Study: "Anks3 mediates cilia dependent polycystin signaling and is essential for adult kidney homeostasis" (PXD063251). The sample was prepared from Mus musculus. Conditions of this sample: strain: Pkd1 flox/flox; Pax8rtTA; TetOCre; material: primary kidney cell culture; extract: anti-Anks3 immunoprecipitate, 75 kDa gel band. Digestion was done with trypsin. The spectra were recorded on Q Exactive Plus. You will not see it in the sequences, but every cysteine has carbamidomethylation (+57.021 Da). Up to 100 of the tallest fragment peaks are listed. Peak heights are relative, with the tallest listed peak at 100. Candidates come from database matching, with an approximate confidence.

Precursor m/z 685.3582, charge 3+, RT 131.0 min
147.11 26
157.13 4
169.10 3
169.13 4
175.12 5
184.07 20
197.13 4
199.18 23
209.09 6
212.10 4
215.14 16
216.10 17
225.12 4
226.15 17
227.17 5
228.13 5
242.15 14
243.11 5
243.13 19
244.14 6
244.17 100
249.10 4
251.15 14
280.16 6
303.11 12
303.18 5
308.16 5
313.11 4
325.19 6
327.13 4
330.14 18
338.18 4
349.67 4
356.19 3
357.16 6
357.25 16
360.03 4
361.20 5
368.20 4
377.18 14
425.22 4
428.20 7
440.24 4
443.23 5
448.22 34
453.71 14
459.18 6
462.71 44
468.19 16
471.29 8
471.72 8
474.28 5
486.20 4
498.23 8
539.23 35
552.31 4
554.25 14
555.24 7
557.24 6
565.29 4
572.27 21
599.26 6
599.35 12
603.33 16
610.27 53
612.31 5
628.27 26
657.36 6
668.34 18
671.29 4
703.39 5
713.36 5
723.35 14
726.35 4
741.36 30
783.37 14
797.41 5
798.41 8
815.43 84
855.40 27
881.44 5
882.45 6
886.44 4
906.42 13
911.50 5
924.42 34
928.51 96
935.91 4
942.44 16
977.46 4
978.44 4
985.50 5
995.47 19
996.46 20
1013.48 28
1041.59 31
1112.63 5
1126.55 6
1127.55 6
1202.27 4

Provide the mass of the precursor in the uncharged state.
2053.053 Da, calculated as (m/z − 1.00728) × 3.

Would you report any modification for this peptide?
No, none.

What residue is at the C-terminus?
Lysine, K.

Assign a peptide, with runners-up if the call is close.
EPVCAALNSAILESQNLPK
Est. probability: 99%

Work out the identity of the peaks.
{"y1": 147.11, "int. PV-CO": 169.13, "int. PV": 197.13, "int. IL-CO": 199.18, "b2-H2O": 209.09, "int. LE-CO": 215.14, "int. SQ": 216.10, "int. LE-H2O": 225.12, "y2-H2O": 226.15, "int. IL": 227.17, "int. LN": 228.13, "int. QN": 243.11, "int. LE": 243.13, "y2": 244.17, "int. CAA": 303.11, "b3-H2O": 308.16, "int. NLP": 325.19, "int. SQN": 330.14, "int. PVC": 357.16, "y3": 357.25, "int. PVCA": 428.20, "int. SQNL": 443.23, "int. ESQN": 459.18, "b4-H2O": 468.19, "y4": 471.29, "b4": 486.20, "b5-H2O": 539.23, "b5": 557.24, "y5": 599.35, "b6-H2O": 610.27, "int. PVCAAL": 612.31, "b6": 628.27, "y12++": 657.36, "b7-H2O": 723.35, "b7": 741.36, "y7-H2O": 797.41, "y7": 815.43, "b8": 855.40, "b9-H2O": 924.42, "y8": 928.51, "b9": 942.44, "b10-H2O": 995.47, "b10-NH3": 996.46, "b10": 1013.48, "y9": 1041.59, "y10": 1112.63, "b11": 1126.55, "b11 isotope": 1127.55}

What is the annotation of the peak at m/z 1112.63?
The peak at m/z 1112.63 is assigned to y10, which represents the last 10 residues (AILESQNLPK), charge 1+.

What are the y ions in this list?
y1, y2, y3, y4, y5, y7, y8, y9, y10 and y12.